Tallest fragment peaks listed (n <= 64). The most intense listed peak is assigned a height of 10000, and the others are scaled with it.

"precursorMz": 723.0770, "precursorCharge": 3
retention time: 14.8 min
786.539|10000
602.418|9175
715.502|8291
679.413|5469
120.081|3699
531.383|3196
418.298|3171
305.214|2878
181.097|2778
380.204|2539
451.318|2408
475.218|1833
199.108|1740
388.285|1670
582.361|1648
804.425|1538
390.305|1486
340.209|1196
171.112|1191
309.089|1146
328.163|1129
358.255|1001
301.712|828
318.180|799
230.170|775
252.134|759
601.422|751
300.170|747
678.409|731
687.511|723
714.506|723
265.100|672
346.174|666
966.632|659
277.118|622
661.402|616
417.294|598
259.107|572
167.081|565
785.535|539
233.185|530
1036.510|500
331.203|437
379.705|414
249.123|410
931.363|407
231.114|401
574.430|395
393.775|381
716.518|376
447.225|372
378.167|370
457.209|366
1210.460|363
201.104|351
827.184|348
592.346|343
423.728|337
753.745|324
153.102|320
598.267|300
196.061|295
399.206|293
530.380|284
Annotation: y1 at 451.32, y2 at 582.36, y3 at 679.41, y3 2+ at 340.21, y6 at 1036.51, b1 at 418.30, b2 at 531.38, b3 at 602.42, b4 at 715.50, b5 at 786.54, y3-H2O at 661.40, y4-NH3 2+ at 380.20, b7-H2O at 966.63, a1 at 390.31, a4 at 687.51, int PT-CO at 171.11, int PT-H2O at 181.10, int PT at 199.11, int TF-H2O at 231.11, int TF at 249.12, int FE-H2O at 259.11, int FE at 277.12, int PTF-H2O at 328.16, int PTF at 346.17, int TFE at 378.17, int PTFE at 475.22, imm F at 120.08, intact tag at 305.21
Candidate: [TMTpro]-ILALAPTFEMN[Ammonia-loss]PMK[TMTpro], moderate

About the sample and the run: Taxonomy: Homo sapiens. Experimental condition: run type: fraction series; material: spinal cord tissue; extract: high-pH reversed-phase peptide fraction; fraction: 43. Peptides were produced with trypsin as the protease. Instrument: Orbitrap Astral; fragmentation: HCD.